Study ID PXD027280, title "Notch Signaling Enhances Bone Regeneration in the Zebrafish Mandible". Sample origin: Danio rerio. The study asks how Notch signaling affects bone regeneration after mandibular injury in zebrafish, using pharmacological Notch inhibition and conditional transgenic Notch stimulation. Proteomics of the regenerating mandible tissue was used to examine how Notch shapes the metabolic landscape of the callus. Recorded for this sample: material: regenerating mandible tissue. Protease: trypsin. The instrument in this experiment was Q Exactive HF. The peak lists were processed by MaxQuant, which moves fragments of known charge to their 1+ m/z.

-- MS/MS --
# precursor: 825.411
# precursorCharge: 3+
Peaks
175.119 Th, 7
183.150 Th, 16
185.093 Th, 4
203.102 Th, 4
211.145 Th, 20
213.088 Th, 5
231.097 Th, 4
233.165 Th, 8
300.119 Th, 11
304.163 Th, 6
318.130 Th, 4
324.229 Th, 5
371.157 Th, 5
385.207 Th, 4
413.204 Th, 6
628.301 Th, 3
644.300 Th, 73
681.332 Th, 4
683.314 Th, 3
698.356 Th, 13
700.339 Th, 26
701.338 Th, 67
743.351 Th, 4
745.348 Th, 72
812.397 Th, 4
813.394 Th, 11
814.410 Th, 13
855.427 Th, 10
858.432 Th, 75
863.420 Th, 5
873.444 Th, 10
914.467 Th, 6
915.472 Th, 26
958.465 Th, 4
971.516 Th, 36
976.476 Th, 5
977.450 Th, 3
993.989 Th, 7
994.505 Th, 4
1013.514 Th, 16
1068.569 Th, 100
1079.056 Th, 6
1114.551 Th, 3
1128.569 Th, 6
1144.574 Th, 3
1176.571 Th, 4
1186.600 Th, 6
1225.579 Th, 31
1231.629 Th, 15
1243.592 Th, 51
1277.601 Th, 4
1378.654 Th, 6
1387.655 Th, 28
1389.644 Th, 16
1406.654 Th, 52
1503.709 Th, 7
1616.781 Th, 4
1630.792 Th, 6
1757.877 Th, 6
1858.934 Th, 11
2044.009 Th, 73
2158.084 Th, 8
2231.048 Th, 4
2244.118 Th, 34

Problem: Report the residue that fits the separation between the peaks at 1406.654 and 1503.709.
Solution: A gap of 97.055 fits proline (P), residue mass 97.053.

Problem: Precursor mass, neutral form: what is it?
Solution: Subtract 1.00728 from the m/z and multiply the result by 3: 2473.211 Da.

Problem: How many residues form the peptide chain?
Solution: 22 amino acid residues.

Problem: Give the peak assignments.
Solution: y1 = 175.119, y2 = 304.163, y5 = 644.300, y6 = 745.348, y7 = 858.432, y8 = 971.516, y9 = 1068.569, y10 = 1231.629, y15 = 1757.877, y16 = 1858.934, y17 2+ = 993.989, y18 = 2044.009, y19 2+ = 1079.056, y20 = 2244.118, b2 = 231.097, b3 = 318.130, b8 = 873.444, b11 = 1128.569, b12 = 1243.592, b13 = 1406.654, b14 = 1503.709, b15 = 1616.781, b2-H2O = 213.088, b3-H2O = 300.119, b4-H2O = 413.204, b8-H2O = 855.427, b12-H2O = 1225.579, b14-H2O 2+ = 743.351, a2 = 203.102, a13 = 1378.654, PL-CO internal = 183.150, PL internal = 211.145, PLI internal = 324.229, PASD internal = 371.157

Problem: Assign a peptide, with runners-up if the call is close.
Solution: ETSLGQTRPASDYPLITPNEER (confidence 0.99)

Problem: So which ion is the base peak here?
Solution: Peak at m/z 1068.569, assigned y9: the last 9 residues (PLITPNEER), charge 1+.